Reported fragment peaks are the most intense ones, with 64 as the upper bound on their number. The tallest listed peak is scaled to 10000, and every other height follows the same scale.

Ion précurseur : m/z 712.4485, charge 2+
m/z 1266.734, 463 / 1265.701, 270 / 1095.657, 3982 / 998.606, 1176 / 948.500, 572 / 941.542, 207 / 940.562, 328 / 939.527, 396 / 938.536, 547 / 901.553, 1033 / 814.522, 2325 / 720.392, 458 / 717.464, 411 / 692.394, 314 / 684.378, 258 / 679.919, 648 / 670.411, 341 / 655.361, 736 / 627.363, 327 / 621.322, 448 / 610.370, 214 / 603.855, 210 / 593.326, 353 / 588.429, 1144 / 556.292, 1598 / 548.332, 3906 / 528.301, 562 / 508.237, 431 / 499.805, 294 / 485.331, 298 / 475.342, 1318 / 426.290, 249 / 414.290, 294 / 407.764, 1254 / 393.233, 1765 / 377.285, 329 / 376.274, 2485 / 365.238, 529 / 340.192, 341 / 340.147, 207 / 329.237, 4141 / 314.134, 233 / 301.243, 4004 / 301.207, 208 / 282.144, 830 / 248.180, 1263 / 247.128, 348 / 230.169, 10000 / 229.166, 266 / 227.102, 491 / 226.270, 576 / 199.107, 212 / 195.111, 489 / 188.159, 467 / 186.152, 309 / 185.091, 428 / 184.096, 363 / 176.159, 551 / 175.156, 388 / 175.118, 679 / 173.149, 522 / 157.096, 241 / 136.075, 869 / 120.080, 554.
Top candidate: (+229.16)-VPPSPELVK(+229.16)
Probability correct: 0.99
Could also be: nothing close
Chemical formula: C61[13C]8H116N12[15N]2O17; Monoisotopic mass: 1422.8852 Da; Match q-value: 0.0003; Protein match: Symplekin (SYMPK, Q92797); Protein positions: 867-875; Protein's organism: Homo sapiens; Measured neutral mass: 1422.882 Da
Fragment ions: internal PS-CO = 157.096; internal PS = 185.091; internal PP = 195.111; internal PE-CO = 199.107; internal PE = 227.102; tag ion = 230.169; internal PPS = 282.144; a(1) = 301.243; internal SPE = 314.134; b(1) = 329.237; y(1) = 376.274; y(5) 2+ = 407.764; b(2) = 426.290; y(2) = 475.342; y(7) 2+ = 499.805; internal PPSPE = 508.237; y(8) 2+ = 548.332; y(3) = 588.429; b(4) = 610.370; internal PPSPEL = 621.322; y(4) = 717.464; y(5) = 814.522; y(6) = 901.553; y(7) = 998.606; y(8) = 1095.657

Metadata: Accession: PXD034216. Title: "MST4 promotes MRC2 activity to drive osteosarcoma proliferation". The sample is from Homo sapiens. The digest was prepared with trypsin. Recorded with HCD fragmentation (instrument: Orbitrap Fusion).